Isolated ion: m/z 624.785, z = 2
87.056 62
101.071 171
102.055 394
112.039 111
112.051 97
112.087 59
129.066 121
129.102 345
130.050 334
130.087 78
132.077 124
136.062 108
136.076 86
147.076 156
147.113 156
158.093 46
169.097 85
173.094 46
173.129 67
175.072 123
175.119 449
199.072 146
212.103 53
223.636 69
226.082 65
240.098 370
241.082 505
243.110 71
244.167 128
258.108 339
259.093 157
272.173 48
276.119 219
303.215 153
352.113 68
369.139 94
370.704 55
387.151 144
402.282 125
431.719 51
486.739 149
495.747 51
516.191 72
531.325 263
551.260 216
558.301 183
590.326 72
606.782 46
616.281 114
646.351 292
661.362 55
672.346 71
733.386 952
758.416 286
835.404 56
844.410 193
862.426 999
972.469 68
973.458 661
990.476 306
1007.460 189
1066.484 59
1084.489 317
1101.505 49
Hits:
1. (ac)-SEQESDEVKR (90%)
Elemental formula: C49H81N15O23
Calculated monoisotopic mass: 1247.5630 Da
Explained intensity: 65%
Cleavages seen: 9 of 9
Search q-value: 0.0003
From protein: Binder of USO1 and GRH1 protein 1 (BUG1, Q12191)
Position in protein: 2-11
Species: Saccharomyces cerevisiae
Measured neutral mass: 1247.555 Da
Stretches of unproven order: none
Annotation: 101.071 [immonium Q], 102.055 [a(1)], 112.087 [immonium R-NH3], 130.050 [b(1)], 158.093 [y(1)-NH3], 175.119 [y(1)], 240.098 [internal EQ-H2O], 241.082 [b(2)-H2O], 258.108 [internal EQ], 259.093 [b(2)], 303.215 [y(2)], 369.139 [b(3)-H2O], 387.151 [b(3)], 402.282 [y(3)], 431.719 [y(7)++], 486.739 [y(8)-H2O++], 495.747 [y(8)++], 516.191 [b(4)], 531.325 [y(4)], 551.260 [y(9)-H2O++], 616.281 [parent-NH3++], 646.351 [y(5)], 733.386 [y(6)], 844.410 [y(7)-H2O], 862.426 [y(7)], 972.469 [y(8)-H2O], 973.458 [y(8)-NH3], 990.476 [y(8)]

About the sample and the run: Organisms in this study: Chlamydomonas reinhardtii and Saccharomyces cerevisiae. The digesting enzyme was trypsin. The measurements were made on Q Exactive HF. The software merged each recognised isotope cluster into one peak at charge 1.